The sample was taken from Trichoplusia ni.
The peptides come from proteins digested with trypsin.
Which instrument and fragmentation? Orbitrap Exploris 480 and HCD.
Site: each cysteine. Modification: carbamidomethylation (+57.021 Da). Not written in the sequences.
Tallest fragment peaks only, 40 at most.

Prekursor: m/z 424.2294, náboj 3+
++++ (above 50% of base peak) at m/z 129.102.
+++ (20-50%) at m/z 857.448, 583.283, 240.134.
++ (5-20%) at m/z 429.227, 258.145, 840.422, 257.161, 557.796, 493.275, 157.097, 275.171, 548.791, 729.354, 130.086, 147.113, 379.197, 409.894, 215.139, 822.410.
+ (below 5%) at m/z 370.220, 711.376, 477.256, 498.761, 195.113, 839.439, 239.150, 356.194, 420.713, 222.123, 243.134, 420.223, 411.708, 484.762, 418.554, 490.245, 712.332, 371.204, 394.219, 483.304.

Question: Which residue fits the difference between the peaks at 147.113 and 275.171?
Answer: The match is glutamine (Q): gap 128.058, residue mass 128.059.

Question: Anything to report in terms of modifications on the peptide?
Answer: Yes, the peptide is modified: carbamylation on the N-terminus.

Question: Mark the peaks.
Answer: 147.113: y1 | 275.171: y2 | 857.448: y7 | 429.227: y7 2+ | 493.275: y8 2+ | 557.796: y9 2+ | 157.097: b1 | 498.761: b8 2+ | 130.086: y1-NH3 | 257.161: y2-H2O | 839.439: y7-H2O | 840.422: y7-NH3 | 420.223: y7-H2O 2+ | 420.713: y7-NH3 2+ | 484.762: y8-NH3 2+ | 548.791: y9-H2O 2+ | 490.245: b8-NH3 2+ | 129.102: a1 | 258.145: a2 | 418.554: parent-NH3 3+ | 371.204: DRV internal | 583.283: PDRVD internal

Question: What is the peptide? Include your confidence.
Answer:
1. (+43.01)-IEKPDRVDQK (confidence 90%)

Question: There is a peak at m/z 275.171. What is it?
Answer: The peak at m/z 275.171 is assigned to y2, which represents the last 2 residues (QK), charge 1+.

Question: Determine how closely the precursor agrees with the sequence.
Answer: Expected m/z 424.2298; deviation -1.1 ppm.